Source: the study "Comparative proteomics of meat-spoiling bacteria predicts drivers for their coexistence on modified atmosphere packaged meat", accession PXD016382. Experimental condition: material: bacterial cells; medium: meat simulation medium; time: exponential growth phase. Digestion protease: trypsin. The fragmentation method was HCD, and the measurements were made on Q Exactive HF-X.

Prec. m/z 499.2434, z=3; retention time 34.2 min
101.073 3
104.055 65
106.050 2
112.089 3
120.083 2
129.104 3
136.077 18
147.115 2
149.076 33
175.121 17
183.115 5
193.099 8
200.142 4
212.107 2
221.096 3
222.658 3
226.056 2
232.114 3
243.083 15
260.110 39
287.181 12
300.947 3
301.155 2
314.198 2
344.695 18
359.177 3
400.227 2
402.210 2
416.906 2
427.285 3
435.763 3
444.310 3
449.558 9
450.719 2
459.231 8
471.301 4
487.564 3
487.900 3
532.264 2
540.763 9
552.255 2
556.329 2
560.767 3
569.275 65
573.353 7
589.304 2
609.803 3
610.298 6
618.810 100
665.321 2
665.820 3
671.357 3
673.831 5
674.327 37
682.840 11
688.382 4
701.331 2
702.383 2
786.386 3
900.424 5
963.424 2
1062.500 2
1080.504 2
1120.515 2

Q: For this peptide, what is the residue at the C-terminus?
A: Arginine, written R.

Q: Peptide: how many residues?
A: A total of 12 residues.

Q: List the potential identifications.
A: MQVGYNDDEIRR
Certainty: almost certain, 99%

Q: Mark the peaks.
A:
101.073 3 imm. Q
104.055 65 imm. M
106.050 2 n/a
112.089 3 imm. R-NH3
120.083 2 n/a
129.104 3 n/a
136.077 18 imm. Y
147.115 2 n/a
149.076 33 n/a
175.121 17 y1
183.115 5 n/a
193.099 8 int(GY-CO)
200.142 4 n/a
212.107 2 n/a
221.096 3 int(GY)
222.658 3 y3²⁺
226.056 2 n/a
232.114 3 a2
243.083 15 b2-NH3
260.110 39 b2
287.181 12 y4²⁺
300.947 3 n/a
301.155 2 n/a
314.198 2 y2-NH3
344.695 18 y5²⁺
359.177 3 b3
400.227 2 n/a
402.210 2 y6²⁺
416.906 2 n/a
427.285 3 y3-NH3
435.763 3 n/a
444.310 3 y3
449.558 9 n/a
450.719 2 y7-NH3²⁺
459.231 8 y7²⁺
471.301 4 n/a
487.564 3 n/a
487.900 3 n/a
532.264 2 n/a
540.763 9 y8²⁺
552.255 2 n/a
556.329 2 y4-NH3
560.767 3 y9-NH3²⁺
569.275 65 y9²⁺
573.353 7 y4
589.304 2 n/a
609.803 3 y10-H2O²⁺
610.298 6 y10-NH3²⁺
618.810 100 y10²⁺
665.321 2 n/a
665.820 3 n/a
671.357 3 y5-NH3
673.831 5 y11-H2O²⁺
674.327 37 y11-NH3²⁺
682.840 11 y11²⁺
688.382 4 y5
701.331 2 n/a
702.383 2 n/a
786.386 3 y6-NH3
900.424 5 y7-NH3
963.424 2 n/a
1062.500 2 y8-H2O
1080.504 2 n/a
1120.515 2 y9-NH3